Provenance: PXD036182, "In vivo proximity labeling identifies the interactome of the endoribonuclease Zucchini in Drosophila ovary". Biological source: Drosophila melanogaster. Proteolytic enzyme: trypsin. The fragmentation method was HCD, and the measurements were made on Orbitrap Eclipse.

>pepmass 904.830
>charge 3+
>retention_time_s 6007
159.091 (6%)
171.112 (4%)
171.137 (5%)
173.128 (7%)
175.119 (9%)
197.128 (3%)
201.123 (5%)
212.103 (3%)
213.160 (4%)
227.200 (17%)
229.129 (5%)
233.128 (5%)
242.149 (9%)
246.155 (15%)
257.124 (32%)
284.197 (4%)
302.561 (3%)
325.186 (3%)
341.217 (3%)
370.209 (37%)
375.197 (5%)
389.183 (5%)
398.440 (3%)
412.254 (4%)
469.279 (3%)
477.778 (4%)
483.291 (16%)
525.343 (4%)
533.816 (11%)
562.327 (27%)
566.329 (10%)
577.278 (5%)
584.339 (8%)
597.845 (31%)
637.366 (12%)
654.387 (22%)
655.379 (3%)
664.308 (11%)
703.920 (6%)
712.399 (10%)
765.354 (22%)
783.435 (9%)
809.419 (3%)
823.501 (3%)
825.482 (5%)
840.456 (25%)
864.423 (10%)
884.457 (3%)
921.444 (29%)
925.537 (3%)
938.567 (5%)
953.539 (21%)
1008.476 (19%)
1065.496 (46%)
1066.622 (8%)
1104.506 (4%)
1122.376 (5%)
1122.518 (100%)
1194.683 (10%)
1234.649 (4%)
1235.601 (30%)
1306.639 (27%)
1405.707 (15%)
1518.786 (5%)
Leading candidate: (cam)-AQLLTAGAGLLGALVAIGGSGVTSAMEAR
Probability: 0.70
Observed mass: 2711.468 Da
Peak labels: 175.119 y1, 246.155 y2, 375.197 y3, 577.278 y5, 664.308 y6, 765.354 y7, 864.423 y8, 921.444 y9, 1008.476 y10, 1065.496 y11, 1122.518 y12, 1235.601 y13, 1306.639 y14, 1405.707 y15, 1518.786 y16, 257.124 b2, 370.209 b3, 483.291 b4, 584.339 b5, 655.379 b6, 712.399 b7, 783.435 b8, 840.456 b9, 953.539 b10, 1066.622 b11, 1194.683 b13, 1104.506 y12-H2O, 566.329 b5-H2O, 637.366 b6-H2O, 229.129 a2, 171.112 GL internal, 173.128 VT-CO internal, 201.123 VT internal, 213.160 LV internal, 242.149 QL internal, 284.197 GLL internal, 341.217 GLLG internal